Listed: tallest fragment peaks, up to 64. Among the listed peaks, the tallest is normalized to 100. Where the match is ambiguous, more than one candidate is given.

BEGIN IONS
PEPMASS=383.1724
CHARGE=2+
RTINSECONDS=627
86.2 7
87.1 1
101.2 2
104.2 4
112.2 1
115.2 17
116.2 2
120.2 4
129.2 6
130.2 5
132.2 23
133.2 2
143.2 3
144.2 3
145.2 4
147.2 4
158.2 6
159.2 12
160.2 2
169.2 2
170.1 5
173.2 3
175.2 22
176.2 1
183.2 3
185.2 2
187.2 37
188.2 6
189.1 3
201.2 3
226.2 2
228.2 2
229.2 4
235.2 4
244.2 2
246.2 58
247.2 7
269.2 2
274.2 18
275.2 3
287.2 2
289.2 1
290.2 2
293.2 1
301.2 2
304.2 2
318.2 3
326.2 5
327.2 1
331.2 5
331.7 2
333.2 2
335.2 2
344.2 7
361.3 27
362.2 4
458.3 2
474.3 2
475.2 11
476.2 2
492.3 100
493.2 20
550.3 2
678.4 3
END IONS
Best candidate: SADDTTR - fairly high, 85%
Mods: none | Calculated monoisotopic mass: 764.3301 Da | Mass error: +0.2 ppm | Protein: Transcription factor TFIIB cyclin-related (Nmar_1341, A9A2J8) | Protein positions: 177-183 | Species: Nitrosopumilus maritimus | Order not fixed by the main ion series: D4-T6
Interpreted peaks: 158.2 = y1-NH3, 159.2 = b2, 175.2 = y1, 246.2 = a3, 274.2 = b3, 361.3 = a4, 475.2 = y4-NH3, 476.2 = y4-NH3 13C, 492.3 = y4, 493.2 = y4 13C, 678.4 = y6

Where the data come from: Sample organism: Nitrosopumilus maritimus SCM1. Conditions of this sample: strain: SCM1; material: whole cells; medium: trace metal clean medium with 1 mM ammonia. The proteins underwent trypsin digestion. For these measurements the instrument was Orbitrap Fusion. The fragment scans are low resolution (about ±0.5 m/z).